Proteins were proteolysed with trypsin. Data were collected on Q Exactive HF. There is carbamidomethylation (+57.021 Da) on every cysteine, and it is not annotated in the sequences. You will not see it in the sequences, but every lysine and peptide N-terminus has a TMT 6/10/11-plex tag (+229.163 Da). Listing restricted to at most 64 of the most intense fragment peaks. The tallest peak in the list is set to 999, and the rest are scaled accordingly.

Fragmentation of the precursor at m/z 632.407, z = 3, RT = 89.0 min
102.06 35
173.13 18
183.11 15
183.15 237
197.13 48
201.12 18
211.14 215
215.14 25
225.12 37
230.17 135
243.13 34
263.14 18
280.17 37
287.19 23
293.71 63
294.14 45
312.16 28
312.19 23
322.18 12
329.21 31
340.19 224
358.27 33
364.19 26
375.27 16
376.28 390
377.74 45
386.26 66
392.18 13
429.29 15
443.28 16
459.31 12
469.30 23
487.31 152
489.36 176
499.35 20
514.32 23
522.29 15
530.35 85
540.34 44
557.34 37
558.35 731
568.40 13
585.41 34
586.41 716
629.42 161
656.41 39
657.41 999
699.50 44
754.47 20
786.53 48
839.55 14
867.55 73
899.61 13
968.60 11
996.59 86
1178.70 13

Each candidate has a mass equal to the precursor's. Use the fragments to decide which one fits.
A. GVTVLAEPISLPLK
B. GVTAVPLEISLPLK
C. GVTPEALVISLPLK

B

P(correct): 99%
Annotated peaks: 657.41 b5 | 558.35 b4 | 586.41 y3 | 376.28 y1 | 183.15 internal PL-CO | 340.19 internal PLE | 211.14 internal PL | 489.36 y2 | 629.42 a5 | 487.31 b3 | 230.17 tag ion | 996.59 b8 | 530.35 a4 | 867.55 b7 | 386.26 b2 | 293.71 y3++ | 786.53 y5 | 197.13 internal VP | 699.50 y4 | 540.34 b4-H2O | 225.12 internal LE-H2O | 102.06 imm. E | 243.13 internal LE | 358.27 a2 | 215.14 internal LE-CO | 287.19 b1 | 469.30 b3-H2O | 754.47 b6 | 201.12 internal VT | 173.13 internal VT-CO | 183.11 internal VT-H2O | 839.55 a7 | 1178.70 b10-H2O | 568.40 y3-H2O | 899.61 y6 | 322.18 internal PLE-H2O | 459.31 a3 | 968.60 a8